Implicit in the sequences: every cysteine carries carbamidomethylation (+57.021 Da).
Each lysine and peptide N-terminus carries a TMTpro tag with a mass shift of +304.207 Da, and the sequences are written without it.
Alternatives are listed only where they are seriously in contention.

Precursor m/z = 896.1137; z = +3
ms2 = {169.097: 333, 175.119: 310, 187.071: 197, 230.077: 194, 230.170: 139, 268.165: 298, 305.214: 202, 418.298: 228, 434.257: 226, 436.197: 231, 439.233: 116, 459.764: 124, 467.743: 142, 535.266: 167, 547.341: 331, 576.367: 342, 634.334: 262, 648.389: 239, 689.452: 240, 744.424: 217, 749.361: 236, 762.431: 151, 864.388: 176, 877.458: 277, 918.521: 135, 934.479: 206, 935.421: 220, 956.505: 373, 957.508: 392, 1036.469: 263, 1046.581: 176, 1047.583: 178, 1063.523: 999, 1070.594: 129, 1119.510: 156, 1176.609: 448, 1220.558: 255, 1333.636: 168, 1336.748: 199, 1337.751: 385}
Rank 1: ELTNDGELILTM(ox)TADDVVCTR, secure, 99%
Mods: oxidation on M12
Formula: C105[13C]7H189N27[15N]2O42S2
Theoretical neutral mass: 2685.3162 Da
Precursor error: +1.1 ppm
Explained intensity: 61%
Bonds covered: 16 of 20
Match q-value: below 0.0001
Protein match: Cellular retinoic acid-binding protein 2 (CRABP2, P29373)
Protein's organism: Homo sapiens
Stretches of unproven order: I9-M12, C19-T20
Fragment annotation:
ion	m/z
b(7)	1063.523
b(8)	1176.609
b(2)	547.341
y(1)	175.119
b(5)	877.458
y(9)	1036.469
y(5)	634.334
y(11)-CH4SO	1220.558
b(3)	648.389
y(6)	749.361
y(3)	436.197
b(1)	434.257
y(8)	935.421
b(4)-H2O	744.424
b(6)	934.479
intact tag	305.214
internal-GE	187.071
internal-ND	230.077
y(7)	864.388
y(12)-CH4SO	1333.636
y(4)	535.266
y(10)-CH4SO	1119.510
b(4)	762.431

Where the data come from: In terms of species, the sample is from Homo sapiens. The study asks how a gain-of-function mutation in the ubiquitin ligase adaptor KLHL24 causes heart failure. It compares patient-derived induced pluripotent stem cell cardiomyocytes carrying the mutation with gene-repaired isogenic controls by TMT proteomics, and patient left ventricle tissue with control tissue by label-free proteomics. Peptides were produced with trypsin as the protease. The fragmentation method was HCD, and the measurements were made on Orbitrap Exploris 480.